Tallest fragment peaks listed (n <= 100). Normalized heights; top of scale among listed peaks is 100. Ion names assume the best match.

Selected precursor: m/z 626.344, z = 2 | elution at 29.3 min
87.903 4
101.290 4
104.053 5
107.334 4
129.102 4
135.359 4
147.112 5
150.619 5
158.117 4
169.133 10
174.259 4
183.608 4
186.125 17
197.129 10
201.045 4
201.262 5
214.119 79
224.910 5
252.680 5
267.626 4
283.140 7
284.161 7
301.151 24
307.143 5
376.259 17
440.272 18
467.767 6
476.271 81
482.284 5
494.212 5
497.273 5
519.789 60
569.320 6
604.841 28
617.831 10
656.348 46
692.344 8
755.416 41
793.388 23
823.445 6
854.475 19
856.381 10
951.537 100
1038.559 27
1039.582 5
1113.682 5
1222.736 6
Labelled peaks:
y1 147.11
y3 440.27
y4 569.32
y5 656.35
y6 755.42
y7 854.48
y8 951.54
y8^2 476.27
y9 1038.56
y9^2 519.79
b2 214.12
b3 301.15
b5 497.27
y1-H2O 129.10
b3-H2O 283.14
a2 186.13
prec-NH3^2 617.83
internal PV-CO 169.13
internal PV 197.13
internal SPV 284.16
Candidate: (carb)-GISPVVSEHRK
Confidence in the match: almost certain
Modifications: carbamylation on the N-terminus | Elemental formula: C53H90N18O17 | Monoisotopic mass: 1250.6731 Da | Backbone bonds with an ion: 8 of 10 | Protein match: Ataxin-2 (ATXN2, Q99700) | Species: Homo sapiens | Residues the ladder does not order: G1-I2, H9-R10

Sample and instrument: Sample source (organism): Homo sapiens. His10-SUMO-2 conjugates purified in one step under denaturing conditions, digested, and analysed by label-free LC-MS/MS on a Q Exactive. Conditions of this sample: strain: U2OS; extract: His10-SUMO-2 conjugate purification (denaturing). Enzymatic digestion was performed using trypsin. Peptides were fragmented with HCD.